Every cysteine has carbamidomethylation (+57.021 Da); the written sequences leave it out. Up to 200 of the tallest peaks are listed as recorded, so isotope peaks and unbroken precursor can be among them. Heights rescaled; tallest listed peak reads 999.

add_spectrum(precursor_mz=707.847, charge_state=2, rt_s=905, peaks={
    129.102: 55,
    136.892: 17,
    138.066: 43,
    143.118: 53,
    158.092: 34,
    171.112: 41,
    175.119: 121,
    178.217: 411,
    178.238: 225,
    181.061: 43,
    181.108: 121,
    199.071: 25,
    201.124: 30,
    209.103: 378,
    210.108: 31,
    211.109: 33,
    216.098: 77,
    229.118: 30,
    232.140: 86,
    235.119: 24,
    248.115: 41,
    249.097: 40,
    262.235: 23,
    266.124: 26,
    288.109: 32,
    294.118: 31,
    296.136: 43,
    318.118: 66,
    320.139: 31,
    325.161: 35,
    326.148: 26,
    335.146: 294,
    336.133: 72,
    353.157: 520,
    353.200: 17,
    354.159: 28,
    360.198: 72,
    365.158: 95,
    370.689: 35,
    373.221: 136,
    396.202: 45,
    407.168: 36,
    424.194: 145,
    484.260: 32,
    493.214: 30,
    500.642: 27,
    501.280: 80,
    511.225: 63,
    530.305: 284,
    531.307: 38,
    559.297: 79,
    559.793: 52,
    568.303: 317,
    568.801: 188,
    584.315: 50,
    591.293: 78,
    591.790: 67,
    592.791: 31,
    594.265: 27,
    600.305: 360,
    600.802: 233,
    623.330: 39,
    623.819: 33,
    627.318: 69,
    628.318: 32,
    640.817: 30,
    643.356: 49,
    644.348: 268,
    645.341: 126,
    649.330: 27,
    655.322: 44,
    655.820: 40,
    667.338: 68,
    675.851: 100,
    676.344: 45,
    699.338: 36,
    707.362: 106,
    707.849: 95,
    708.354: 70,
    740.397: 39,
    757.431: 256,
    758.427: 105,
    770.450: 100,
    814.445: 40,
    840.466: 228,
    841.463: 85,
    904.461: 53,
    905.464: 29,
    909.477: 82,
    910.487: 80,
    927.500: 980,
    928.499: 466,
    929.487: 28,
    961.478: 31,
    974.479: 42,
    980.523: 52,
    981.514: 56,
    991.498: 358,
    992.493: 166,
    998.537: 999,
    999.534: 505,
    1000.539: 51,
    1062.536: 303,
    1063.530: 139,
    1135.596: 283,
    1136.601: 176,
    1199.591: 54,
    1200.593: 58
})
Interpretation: SQHASM[+15.9949]INGLQGR (prob. 99%)
Matched intensity: 73% | Cleavages seen: 10 of 12 | Neutral mass: 1413.679 Da
Assignments:
* 175.119 = y1
* 232.140 = y2
* 360.198 = y3
* 530.305 = y5
* 644.348 = y6
* 757.431 = y7
* 904.461 = y8
* 991.498 = y9
* 1062.536 = y10
* 1199.591 = y11
* 600.305 = y11++
* 216.098 = b2
* 353.157 = b3
* 424.194 = b4
* 511.225 = b5
* 158.092 = y1-NH3
* 627.318 = y6-NH3
* 740.397 = y7-NH3
* 840.466 = y8-CH4SO
* 927.500 = y9-CH4SO
* 974.479 = y9-NH3
* 998.537 = y10-CH4SO
* 1135.596 = y11-CH4SO
* 568.303 = y11-CH4SO++
* 591.293 = y11-H2O++
* 655.322 = y12-H2O++
* 199.071 = b2-NH3
* 335.146 = b3-H2O
* 336.133 = b3-NH3
* 407.168 = b4-NH3
* 493.214 = b5-H2O
* 594.265 = b6-CH4SO
* 325.161 = a3
* 396.202 = a4
* 675.851 = p-CH4SO++
* 699.338 = p-NH3++
* 707.849 = p++
* 296.136 = internal-HAS
* 354.159 = b3 iso1
* 531.307 = y5 iso1
* 568.801 = y11-CH4SO++ iso1
* 591.790 = y11-H2O++ iso1
* 600.802 = y11++ iso1
* 628.318 = y6-NH3 iso1
* 655.820 = y12-H2O++ iso1
* 708.354 = p++ iso1
* 758.427 = y7 iso1
* 841.463 = y8-CH4SO iso1
* 905.464 = y8 iso1
* 928.499 = y9-CH4SO iso1
* 992.493 = y9 iso1
* 999.534 = y10-CH4SO iso1
* 1000.539 = y10-CH4SO iso2
* 1063.530 = y10 iso1
* 1136.601 = y11-CH4SO iso1
* 1200.593 = y11 iso1

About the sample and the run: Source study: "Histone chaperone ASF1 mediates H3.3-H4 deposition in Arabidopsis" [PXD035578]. The sample under study is from Arabidopsis thaliana. Proteolytic enzyme: trypsin. MS/MS fragmentation: HCD.